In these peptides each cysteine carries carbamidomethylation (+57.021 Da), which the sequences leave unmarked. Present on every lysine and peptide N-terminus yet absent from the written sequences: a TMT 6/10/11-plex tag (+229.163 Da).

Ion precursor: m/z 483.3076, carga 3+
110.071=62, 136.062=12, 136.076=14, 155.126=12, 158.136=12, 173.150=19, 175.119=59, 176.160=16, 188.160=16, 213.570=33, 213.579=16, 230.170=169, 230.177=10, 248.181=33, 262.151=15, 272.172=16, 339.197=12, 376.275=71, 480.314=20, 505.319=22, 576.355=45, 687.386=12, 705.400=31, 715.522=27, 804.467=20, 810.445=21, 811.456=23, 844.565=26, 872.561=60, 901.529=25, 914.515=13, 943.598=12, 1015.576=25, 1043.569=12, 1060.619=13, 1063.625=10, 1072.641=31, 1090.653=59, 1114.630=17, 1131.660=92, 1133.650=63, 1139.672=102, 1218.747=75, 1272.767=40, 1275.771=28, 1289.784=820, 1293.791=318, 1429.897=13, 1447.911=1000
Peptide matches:
#1 GKVEAEK (0.90)
PTMs: only the fixed ones | Molecular formula: C56[13C]12H117N12[15N]3O18 | Calculated monoisotopic mass: 1446.9015 Da | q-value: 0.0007 | Observed mass: 1446.901 Da | Residues the ladder does not order: G1-K2
Fragment annotation: 376.275 y(1); 505.319 y(2); 576.355 y(3); 705.400 y(4); 804.467 y(5); 872.561 b(4); 943.598 b(5); 1072.641 b(6); 687.386 y(4)-H2O; 715.522 a(3); 844.565 a(4); 1447.911 precursor; 230.170 cleaved tag

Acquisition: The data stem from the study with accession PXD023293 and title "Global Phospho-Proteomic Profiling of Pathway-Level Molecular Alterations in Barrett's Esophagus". Derived from Homo sapiens. Sample conditions: material: esophageal biopsy; multiplexed: Barrett's esophagus, paired adjacent normal and non-Barrett's control biopsies. Digest: trypsin. Spectrometer: Q Exactive HF-X. Peaks come from MaxQuant's processed lists, in which most multiply charged fragments are given as 1+.